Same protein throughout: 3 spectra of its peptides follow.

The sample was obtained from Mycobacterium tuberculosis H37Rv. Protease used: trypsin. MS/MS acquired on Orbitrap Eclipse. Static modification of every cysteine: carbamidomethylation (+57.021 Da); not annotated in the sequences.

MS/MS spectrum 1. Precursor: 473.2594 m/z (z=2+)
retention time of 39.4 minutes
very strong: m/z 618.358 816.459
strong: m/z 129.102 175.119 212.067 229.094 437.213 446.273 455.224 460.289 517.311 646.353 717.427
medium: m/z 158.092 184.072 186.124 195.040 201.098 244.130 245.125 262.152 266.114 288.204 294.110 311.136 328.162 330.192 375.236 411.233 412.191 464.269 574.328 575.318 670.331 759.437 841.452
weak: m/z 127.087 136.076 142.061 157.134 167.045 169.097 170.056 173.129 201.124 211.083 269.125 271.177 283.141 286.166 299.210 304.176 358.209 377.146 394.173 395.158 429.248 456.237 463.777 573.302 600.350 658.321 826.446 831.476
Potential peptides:
- NNVTAAISR | very high
Marked peaks: [(618.36, "y6"), (229.09, "b2"), (517.31, "y5"), (717.43, "y7"), (446.27, "y4"), (175.12, "y1"), (212.07, "b2-NH3"), (328.16, "b3"), (311.14, "b3-NH3"), (375.24, "y3"), (262.15, "y2"), (245.13, "y2-NH3"), (244.13, "TAA internal"), (201.10, "a2"), (158.09, "y1-NH3"), (600.35, "y6-H2O"), (358.21, "y3-NH3"), (173.13, "VT-CO internal"), (201.12, "VT internal"), (831.48, "y8"), (211.08, "b2-H2O"), (429.25, "y4-NH3")]

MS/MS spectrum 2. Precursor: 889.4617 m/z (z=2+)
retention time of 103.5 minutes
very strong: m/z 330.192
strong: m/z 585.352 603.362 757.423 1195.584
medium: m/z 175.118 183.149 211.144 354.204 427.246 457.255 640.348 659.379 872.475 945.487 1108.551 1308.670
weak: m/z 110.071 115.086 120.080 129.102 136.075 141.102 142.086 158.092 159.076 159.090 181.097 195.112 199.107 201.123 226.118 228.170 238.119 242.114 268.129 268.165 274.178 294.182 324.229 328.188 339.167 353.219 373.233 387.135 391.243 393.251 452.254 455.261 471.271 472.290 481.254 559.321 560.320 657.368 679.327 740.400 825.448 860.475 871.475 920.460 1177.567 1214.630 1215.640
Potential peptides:
- TGTPLLSYGMPTSPTVR | very high
Marked peaks: [(1195.58, "y11"), (757.42, "y7"), (945.49, "y9"), (175.12, "y1"), (1108.55, "y10"), (1308.67, "y12"), (455.26, "y4-NH3"), (472.29, "y4"), (324.23, "PLL internal"), (136.08, "Imm-Y"), (559.32, "y5"), (740.40, "y7-NH3"), (159.08, "b2"), (339.17, "b4-H2O"), (1177.57, "y11-H2O"), (452.25, "b5-H2O"), (158.09, "y1-NH3"), (242.11, "b3-H2O")]

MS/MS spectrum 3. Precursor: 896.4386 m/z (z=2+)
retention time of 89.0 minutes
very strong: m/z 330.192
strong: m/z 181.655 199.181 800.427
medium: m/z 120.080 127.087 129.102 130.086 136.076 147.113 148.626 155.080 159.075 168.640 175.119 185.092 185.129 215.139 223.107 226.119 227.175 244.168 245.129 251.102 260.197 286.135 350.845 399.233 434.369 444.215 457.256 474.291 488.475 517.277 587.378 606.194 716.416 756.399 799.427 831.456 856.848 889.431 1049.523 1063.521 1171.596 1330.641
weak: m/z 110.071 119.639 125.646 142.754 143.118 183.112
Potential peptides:
- LLGDSAGEAM[Oxidation]DELDVIK | very high
Marked peaks: [(199.18, "a2"), (129.10, "y1-H2O"), (147.11, "y1"), (260.20, "y2"), (1049.52, "y9"), (831.46, "y7"), (716.42, "y6"), (130.09, "y1-NH3"), (587.38, "y5"), (474.29, "y4"), (227.18, "b2")]

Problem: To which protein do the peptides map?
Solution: Putative fatty-acid--CoA ligase FadD21 (fadD21, P9WQ49).

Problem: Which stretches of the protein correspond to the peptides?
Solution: TGTPLLSYGMPTSPTVR (368-384), LLGDSAGEAMDELDVIK (509-525), NNVTAAISR (526-534).

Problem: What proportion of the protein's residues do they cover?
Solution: 43/578 residues (7%).